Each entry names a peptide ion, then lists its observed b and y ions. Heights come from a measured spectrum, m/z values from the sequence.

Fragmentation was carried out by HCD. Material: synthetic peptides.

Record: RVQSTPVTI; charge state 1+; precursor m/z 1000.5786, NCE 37
233.150; 999 y2
256.177; 346 b2
384.235; 213 b3
429.271; 936 y4
471.267; 474 b4
530.318; 238 y5
572.315; 426 b5
768.436; 206 b7
869.484; 482 b8

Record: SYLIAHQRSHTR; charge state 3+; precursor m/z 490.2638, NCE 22
175.119; 3 y1
251.103; 246 b2
328.683; 7 y5++
364.187; 132 b3
392.712; 38 y6++
461.242; 155 y7++
477.271; 28 b4
485.267; 20 b8++
496.760; 383 y8++
500.258; 4 y4
548.308; 14 b5
553.302; 563 y9++
609.844; 999 y10++
685.367; 10 b6
691.376; 23 y11++

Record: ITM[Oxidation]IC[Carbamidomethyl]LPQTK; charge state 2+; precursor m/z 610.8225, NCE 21
147.113; 308 y1
215.139; 266 b2
473.272; 289 y4
503.757; 999 y8++
554.280; 640 y9++
746.387; 319 y6
748.373; 213 b6
1006.506; 174 y8

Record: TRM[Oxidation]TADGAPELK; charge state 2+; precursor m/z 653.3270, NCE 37
147.113; 779 y1
258.156; 72 b2
260.197; 942 y2
375.166; 32 b7++
389.239; 63 y3
410.685; 78 b8++
459.211; 63 b9++
486.292; 627 y4
523.732; 19 b10++
577.276; 25 b5
614.351; 247 y6
692.303; 327 b6
729.378; 150 y7
749.325; 143 b7
800.415; 119 y8
820.362; 999 b8
901.463; 32 y9
1046.457; 522 b10
1159.541; 29 b11

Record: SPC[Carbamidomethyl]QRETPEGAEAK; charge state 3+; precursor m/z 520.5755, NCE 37
147.113; 509 y1
185.092; 268 b2
218.150; 939 y2
315.145; 75 b5++
345.123; 80 b3
347.193; 102 y3
351.177; 251 y7++
379.666; 93 b6++
418.230; 59 y4
430.190; 88 b7++
475.251; 444 y5
544.273; 92 y10++
571.748; 61 b10++
604.294; 265 y6
608.302; 219 y11++
629.282; 84 b5
688.317; 999 y12++
701.346; 625 y7
736.844; 183 y13++
758.325; 96 b6
802.394; 46 y8
859.373; 207 b7
931.437; 27 y9
1085.468; 38 b9
1142.490; 42 b10
1213.527; 36 b11

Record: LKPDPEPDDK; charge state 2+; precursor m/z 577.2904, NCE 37
147.113; 60 y1
242.186; 140 b2
262.140; 298 y2
350.661; 55 y6++
377.167; 34 y3
454.266; 20 b4
456.701; 73 y8++
474.219; 999 y4
520.748; 23 y9++
603.262; 41 y5
680.361; 26 b6
700.315; 995 y6
815.342; 94 y7
912.395; 471 y8

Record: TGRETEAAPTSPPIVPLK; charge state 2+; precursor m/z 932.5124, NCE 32
147.113; 178 y1
260.197; 96 y2
315.178; 18 b3
357.250; 999 y3
444.220; 17 b4
456.318; 144 y4
457.222; 9 b9++
545.268; 7 b5
551.262; 29 b11++
599.789; 63 b12++
648.315; 113 b13++
666.455; 31 y6
674.310; 65 b6
704.857; 57 b14++
745.348; 60 b7
754.391; 43 b15++
763.508; 164 y7
802.918; 41 b16++
816.385; 299 b8
850.540; 17 y8
859.460; 8 b17++
913.437; 8 b9
1014.485; 69 b10
1048.640; 82 y10
1101.517; 406 b11
1119.677; 19 y11
1190.714; 16 y12
1198.570; 7 b12
1408.707; 160 b14
1507.775; 613 b15
1717.912; 16 b17

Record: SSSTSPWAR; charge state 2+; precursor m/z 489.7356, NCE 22
175.071; 573 b2
175.119; 66 y1
246.156; 42 y2
262.103; 61 b3
265.148; 35 y4++
308.664; 46 y5++
359.188; 25 y6++
363.151; 62 b4
402.704; 246 y7++
432.235; 45 y3
446.220; 73 y8++
450.183; 96 b5
529.288; 999 y4
616.320; 636 y5
717.368; 548 y6
804.400; 797 y7
891.432; 40 y8

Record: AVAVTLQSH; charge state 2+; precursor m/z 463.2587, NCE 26
156.077; 102 y1
171.113; 568 b2
242.150; 451 b3
243.109; 150 y2
293.153; 26 y5++
341.218; 69 b4
342.687; 24 y6++
371.167; 98 y3
378.206; 18 y7++
427.740; 16 y8++
442.266; 33 b5
484.251; 149 y4
585.299; 659 y5
684.367; 351 y6
755.405; 999 y7

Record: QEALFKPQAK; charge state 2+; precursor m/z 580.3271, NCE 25
147.113; 194 y1
218.150; 143 y2
258.108; 478 b2
329.146; 380 b3
346.208; 25 y3
359.716; 23 y6++
416.258; 117 y7++
442.230; 183 b4
443.261; 805 y4
451.777; 496 y8++
507.274; 157 b9++
516.298; 119 y9++
589.298; 94 b5
717.393; 29 b6
718.425; 999 y6
831.509; 395 y7
902.546; 927 y8
942.504; 30 b8
1013.541; 85 b9
1031.588; 121 y9

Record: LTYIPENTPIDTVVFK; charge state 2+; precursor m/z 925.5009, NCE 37
147.113; 331 y1
215.139; 946 b2
294.181; 912 y2
378.202; 536 b3
393.250; 538 y3
459.768; 79 y8++
491.286; 60 b4
492.318; 210 y4
593.366; 558 y5
680.361; 56 y12++
708.393; 396 y6
821.477; 56 y7
831.425; 24 b7
918.529; 999 y8
1019.577; 144 y9
1133.620; 220 y10
1262.663; 88 y11
1359.715; 699 y12

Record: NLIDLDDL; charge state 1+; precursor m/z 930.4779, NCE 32
132.102; 61 y1
228.134; 999 b2
247.129; 109 y2
341.218; 521 b3
362.156; 78 y3
456.245; 414 b4

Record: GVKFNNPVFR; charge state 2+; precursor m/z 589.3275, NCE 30
157.097; 55 b2
175.119; 106 y1
285.192; 56 b3
322.187; 63 y2
379.203; 4 b7++
421.256; 21 y3
432.261; 157 b4
502.272; 15 b9++
511.283; 943 y8++
518.309; 308 y4
546.303; 35 b5
560.817; 62 y9++
632.352; 171 y5
660.346; 51 b6
746.394; 559 y6
856.468; 13 b8
893.463; 999 y7
1003.536; 13 b9
1021.558; 178 y8